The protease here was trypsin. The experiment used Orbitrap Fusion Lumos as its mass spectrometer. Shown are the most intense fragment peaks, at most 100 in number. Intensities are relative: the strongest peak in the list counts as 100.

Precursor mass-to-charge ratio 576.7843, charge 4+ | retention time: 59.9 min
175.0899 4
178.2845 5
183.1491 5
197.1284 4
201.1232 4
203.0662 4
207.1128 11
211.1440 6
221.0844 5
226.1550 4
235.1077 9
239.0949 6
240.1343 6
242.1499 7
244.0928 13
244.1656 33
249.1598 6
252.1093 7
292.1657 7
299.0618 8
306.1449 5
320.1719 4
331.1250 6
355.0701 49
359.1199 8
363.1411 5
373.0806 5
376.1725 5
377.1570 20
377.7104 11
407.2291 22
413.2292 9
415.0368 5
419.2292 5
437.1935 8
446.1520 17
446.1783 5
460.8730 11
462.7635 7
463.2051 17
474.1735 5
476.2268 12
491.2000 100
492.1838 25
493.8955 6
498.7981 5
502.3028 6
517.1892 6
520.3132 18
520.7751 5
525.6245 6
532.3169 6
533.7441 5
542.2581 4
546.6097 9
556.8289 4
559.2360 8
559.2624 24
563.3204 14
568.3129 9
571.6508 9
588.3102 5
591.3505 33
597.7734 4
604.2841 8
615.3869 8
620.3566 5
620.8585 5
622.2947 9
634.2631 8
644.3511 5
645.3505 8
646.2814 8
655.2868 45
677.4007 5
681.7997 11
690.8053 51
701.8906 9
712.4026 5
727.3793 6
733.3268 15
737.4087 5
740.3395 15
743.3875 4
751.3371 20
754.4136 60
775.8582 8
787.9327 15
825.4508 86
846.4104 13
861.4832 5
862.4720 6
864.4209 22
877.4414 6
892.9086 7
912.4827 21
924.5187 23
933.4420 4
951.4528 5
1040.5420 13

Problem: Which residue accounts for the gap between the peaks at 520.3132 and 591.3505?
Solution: Observed 71.0373, residue mass 71.0371, matched to alanine (A).

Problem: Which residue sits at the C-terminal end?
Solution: Residue: lysine (K).

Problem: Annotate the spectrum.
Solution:
201.1232 → int. IS
203.0662 → int. SD
207.1128 → int. AY-CO
226.1550 → y2-H2O
235.1077 → int. AY
242.1499 → int. AVA
244.0928 → int. DQ
244.1656 → y2
252.1093 → int. HN
306.1449 → int. AYA
331.1250 → int. SDQ
359.1199 → int. DQD
376.1725 → b6^2+
377.1570 → b3-H2O
377.7104 → y6^2+
407.2291 → y3
413.2292 → y7^2+
419.2292 → int. AYAL
446.1520 → int. SDQD
462.7635 → y8^2+
476.2268 → b8^2+
491.2000 → b4-H2O
492.1838 → b4-NH3
502.3028 → y4-H2O
520.3132 → y4
533.7441 → b9^2+
591.3505 → y5
597.7734 → b10^2+
604.2841 → b5-H2O
622.2947 → b5
646.2814 → b11-H2O^2+
655.2868 → b11^2+
681.7997 → b12-H2O^2+
690.8053 → b12^2+
733.3268 → b6-H2O
740.3395 → b13^2+
751.3371 → b6
754.4136 → y6
775.8582 → b14^2+
825.4508 → y7
846.4104 → b7-H2O
864.4209 → b7
892.9086 → b16^2+
924.5187 → y8
933.4420 → b8-H2O
951.4528 → b8

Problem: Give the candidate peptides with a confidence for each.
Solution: EQHNLEISDQDAVAYALYPK
Estimated confidence: 99%

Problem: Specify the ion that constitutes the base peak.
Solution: What appears at m/z 491.2000 is b4-H2O, namely the first 4 residues (EQHN), charge 1+ after loss of water.

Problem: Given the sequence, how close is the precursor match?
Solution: Calculated m/z: 576.7840; error: +0.5 ppm.

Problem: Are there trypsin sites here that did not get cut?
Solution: Missed sites: 0.